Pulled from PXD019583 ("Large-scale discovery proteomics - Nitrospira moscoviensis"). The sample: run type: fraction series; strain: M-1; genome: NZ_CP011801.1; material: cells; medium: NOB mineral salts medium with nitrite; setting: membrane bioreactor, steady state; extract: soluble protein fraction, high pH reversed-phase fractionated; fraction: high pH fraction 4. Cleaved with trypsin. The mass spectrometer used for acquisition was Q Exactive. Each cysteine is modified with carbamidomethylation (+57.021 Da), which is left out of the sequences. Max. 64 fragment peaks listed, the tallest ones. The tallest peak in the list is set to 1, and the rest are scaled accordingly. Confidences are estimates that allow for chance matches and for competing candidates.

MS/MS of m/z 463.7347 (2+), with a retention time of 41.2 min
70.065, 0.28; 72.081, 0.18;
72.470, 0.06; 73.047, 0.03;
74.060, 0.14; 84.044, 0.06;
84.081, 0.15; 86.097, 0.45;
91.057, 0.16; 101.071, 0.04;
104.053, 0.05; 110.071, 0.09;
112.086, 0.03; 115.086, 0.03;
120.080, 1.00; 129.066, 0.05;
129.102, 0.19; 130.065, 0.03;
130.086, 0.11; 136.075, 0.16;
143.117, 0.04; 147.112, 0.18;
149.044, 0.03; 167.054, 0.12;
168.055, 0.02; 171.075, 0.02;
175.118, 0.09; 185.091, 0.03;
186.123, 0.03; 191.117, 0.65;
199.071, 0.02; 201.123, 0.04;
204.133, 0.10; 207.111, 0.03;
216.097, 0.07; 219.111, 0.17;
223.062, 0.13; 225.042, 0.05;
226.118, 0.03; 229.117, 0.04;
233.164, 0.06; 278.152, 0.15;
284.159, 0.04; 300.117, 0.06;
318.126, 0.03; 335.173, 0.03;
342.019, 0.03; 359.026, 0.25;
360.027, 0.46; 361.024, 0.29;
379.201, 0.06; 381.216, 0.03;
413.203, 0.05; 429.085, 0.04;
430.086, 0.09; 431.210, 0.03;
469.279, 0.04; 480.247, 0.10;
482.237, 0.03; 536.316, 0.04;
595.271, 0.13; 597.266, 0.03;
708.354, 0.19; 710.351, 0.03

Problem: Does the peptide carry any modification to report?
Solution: No, none.

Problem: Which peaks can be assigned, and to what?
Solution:
| m/z | ion |
|---|---|
| 147.112 | y_1 |
| 278.152 | y_2 |
| 379.201 | y_3 |
| 480.247 | y_4 |
| 595.271 | y_5 |
| 708.354 | y_6 |
| 219.111 | b_2 |
| 129.102 | y_1-H2O |
| 130.086 | y_1-NH3 |
| 191.117 | a_2 |
| 201.123 | internal LD-CO |
| 229.117 | internal LD |
| 300.117 | internal DTT-H2O |
| 318.126 | internal DTT |
| 431.210 | internal LDTT |
| 74.060 | immonium T |
| 84.081 | immonium K-NH3 |
| 86.097 | immonium L/I |
| 104.053 | immonium M |
| 120.080 | immonium F |

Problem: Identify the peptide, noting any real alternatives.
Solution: {"AFLDTTMK": "99%"}

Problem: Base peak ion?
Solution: It is immonium F at m/z 120.080: the immonium ion of phenylalanine.

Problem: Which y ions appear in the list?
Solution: y1, y2, y3, y4, y5 and y6.

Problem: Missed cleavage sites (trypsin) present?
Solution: None.